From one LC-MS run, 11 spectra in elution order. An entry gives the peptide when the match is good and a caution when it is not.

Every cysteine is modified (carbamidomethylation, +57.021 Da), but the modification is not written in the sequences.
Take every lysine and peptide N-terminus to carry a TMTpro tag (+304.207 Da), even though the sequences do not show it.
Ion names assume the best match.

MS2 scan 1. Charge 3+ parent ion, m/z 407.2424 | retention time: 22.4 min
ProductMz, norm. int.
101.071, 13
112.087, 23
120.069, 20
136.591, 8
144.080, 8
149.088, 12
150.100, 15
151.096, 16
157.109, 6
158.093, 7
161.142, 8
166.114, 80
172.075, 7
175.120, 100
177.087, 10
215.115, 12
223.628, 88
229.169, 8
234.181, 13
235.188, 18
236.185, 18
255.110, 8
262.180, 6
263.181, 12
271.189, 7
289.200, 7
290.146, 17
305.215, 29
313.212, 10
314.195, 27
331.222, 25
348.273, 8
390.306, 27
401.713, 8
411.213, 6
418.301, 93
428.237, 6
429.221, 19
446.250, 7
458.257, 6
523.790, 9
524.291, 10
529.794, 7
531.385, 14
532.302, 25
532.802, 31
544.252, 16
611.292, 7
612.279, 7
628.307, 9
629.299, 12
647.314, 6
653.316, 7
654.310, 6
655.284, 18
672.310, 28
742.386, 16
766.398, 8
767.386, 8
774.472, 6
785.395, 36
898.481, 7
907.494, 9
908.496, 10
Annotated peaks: 175.120 = y1 +R, 290.146 = y2 +D, 446.250 = y3 +R, 223.628 = y3++, 401.713 = y6++ +LQD, 418.301 = b1 +L, 531.385 = b2 +L, 774.472 = b4 +QD, 157.109 = y1-H2O, 158.093 = y1-NH3, 428.237 = y3-H2O, 429.221 = y3-NH3, 215.115 = y3-NH3++, 544.252 = y4-NH3, 672.310 = y5-NH3, 785.395 = y6-NH3, 390.306 = a1, 101.071 = Q immonium, 112.087 = R-NH3 immonium, 305.215 = intact tag
Sequences that fit:
1. LLQDRDR [low]
2. LLDQRDR [very low]
These differ by one swap of neighbours.

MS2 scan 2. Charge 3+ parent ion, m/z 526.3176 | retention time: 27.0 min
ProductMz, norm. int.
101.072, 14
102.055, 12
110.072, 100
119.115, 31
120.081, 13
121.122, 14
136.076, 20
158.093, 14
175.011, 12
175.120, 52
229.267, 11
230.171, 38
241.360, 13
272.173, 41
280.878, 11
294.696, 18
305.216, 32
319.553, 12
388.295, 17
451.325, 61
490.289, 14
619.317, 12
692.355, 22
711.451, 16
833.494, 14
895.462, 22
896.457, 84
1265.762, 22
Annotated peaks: nothing assigned
Sequences that fit: no peptide assigned

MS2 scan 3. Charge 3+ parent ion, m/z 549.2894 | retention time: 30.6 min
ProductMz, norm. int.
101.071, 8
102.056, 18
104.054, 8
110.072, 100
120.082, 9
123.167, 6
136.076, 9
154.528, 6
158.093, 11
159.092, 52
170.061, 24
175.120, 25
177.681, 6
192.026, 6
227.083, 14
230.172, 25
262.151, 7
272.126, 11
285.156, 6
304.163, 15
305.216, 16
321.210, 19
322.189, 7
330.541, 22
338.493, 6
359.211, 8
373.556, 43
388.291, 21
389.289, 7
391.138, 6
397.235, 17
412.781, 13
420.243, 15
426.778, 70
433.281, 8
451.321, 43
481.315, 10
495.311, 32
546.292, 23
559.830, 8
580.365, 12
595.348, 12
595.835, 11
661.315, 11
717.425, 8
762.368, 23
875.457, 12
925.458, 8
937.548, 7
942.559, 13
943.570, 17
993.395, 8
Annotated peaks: nothing assigned
Sequences that fit: unknown

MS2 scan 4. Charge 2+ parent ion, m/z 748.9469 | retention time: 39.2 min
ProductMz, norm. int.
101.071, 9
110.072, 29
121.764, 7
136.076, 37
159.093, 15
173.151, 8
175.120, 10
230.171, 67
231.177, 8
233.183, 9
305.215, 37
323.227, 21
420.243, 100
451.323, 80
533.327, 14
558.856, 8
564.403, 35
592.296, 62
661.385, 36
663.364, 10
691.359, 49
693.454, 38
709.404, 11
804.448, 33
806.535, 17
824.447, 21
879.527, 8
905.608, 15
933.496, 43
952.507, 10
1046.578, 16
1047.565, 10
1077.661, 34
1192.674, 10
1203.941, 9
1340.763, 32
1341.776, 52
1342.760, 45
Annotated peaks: nothing assigned
Sequences that fit: unassigned

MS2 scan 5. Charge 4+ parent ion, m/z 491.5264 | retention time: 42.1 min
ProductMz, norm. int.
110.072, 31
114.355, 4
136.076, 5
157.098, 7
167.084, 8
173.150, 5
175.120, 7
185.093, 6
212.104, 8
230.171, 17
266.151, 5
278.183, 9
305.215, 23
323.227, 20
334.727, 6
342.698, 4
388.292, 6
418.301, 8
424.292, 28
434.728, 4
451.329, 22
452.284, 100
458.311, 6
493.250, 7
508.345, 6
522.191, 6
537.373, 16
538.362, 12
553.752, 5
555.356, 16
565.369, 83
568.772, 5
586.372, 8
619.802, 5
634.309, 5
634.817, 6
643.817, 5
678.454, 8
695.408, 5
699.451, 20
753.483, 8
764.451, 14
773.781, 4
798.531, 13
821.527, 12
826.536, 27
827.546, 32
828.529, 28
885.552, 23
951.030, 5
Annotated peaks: nothing assigned
Sequences that fit: no peptide assigned

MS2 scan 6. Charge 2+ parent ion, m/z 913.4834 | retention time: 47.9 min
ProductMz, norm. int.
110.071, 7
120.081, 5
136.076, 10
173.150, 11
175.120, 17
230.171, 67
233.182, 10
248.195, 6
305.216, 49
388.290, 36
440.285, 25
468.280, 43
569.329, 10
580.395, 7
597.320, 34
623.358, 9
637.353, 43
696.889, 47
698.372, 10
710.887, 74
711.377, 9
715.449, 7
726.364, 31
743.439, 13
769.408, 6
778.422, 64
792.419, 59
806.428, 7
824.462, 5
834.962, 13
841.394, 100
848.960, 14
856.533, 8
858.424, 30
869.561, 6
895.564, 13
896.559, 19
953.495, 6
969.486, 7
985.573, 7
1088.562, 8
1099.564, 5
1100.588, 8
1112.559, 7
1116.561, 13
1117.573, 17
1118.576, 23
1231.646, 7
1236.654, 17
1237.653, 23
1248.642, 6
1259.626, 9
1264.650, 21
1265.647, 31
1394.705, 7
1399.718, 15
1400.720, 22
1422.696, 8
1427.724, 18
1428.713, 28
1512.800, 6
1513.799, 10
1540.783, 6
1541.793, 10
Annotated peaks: nothing assigned
Sequences that fit: no peptide assigned

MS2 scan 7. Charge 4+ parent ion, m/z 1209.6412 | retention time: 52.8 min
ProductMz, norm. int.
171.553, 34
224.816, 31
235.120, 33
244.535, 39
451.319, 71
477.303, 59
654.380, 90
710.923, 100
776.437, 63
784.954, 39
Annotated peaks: 451.319 = y1 +K, 477.303 = b3++ +KSE, 654.380 = b6++ +PQE, 710.923 = b7++ +L, 776.437 = b8++ +M, 235.120 = internal PH
Sequences that fit:
1. KSEPQELMQLEGYTVDYTDPHPGLQGGQVFFNAVK [low]

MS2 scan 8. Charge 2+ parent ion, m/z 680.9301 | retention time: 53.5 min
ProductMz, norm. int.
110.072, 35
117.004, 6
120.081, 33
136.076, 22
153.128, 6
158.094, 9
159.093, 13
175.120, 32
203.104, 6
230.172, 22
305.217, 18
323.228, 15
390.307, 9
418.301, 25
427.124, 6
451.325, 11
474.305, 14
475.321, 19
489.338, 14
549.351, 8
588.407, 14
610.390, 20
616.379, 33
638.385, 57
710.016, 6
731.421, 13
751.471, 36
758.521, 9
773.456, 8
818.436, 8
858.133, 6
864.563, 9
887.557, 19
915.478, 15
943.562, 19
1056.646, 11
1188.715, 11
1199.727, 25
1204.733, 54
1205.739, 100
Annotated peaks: 175.120 = y1 +R, 474.305 = y4 +VLS, 773.456 = y7 +IGE, 943.562 = y9 +AV, 418.301 = b1 +L, 489.338 = b2 +A, 588.407 = b3 +V, 758.521 = b5 +IG, 887.557 = b6 +E, 158.094 = y1-NH3, 390.307 = a1, 305.217 = intact tag
Sequences that fit:
1. LAVIGEVLSR [high]
Modifications: only the fixed ones
Species: Mus musculus

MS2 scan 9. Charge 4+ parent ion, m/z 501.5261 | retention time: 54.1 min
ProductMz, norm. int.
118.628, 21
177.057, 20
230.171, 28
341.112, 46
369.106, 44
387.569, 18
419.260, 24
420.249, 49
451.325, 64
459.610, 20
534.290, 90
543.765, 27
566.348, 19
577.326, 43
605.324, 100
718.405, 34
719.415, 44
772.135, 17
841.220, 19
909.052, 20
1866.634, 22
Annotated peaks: nothing assigned
Sequences that fit: unidentified

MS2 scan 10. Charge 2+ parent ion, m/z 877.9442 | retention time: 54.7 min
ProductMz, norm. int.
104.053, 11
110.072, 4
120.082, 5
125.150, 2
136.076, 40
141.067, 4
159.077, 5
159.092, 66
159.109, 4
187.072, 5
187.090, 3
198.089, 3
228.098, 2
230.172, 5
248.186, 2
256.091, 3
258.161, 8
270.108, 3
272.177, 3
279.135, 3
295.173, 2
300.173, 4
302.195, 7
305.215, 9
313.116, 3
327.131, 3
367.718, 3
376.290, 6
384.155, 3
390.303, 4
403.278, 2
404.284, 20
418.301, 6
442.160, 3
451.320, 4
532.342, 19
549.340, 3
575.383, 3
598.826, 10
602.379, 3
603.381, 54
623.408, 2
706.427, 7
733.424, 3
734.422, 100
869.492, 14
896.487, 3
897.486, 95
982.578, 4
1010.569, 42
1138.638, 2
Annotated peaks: nothing assigned
Sequences that fit: unidentified

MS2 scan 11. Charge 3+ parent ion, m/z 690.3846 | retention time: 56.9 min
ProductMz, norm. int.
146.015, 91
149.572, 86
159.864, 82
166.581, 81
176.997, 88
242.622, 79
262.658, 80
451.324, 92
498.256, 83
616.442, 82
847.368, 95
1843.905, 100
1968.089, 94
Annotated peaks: nothing assigned
Sequences that fit: no peptide assigned

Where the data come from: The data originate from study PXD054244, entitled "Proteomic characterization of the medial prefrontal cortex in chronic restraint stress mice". Biological source: Mus musculus. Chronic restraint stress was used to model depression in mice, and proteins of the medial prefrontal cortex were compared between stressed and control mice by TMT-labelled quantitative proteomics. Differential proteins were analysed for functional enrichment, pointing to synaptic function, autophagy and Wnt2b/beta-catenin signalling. Sample conditions: material: medial prefrontal cortex. enzyme=trypsin. The mass spectrometer used for acquisition was Orbitrap Fusion Lumos.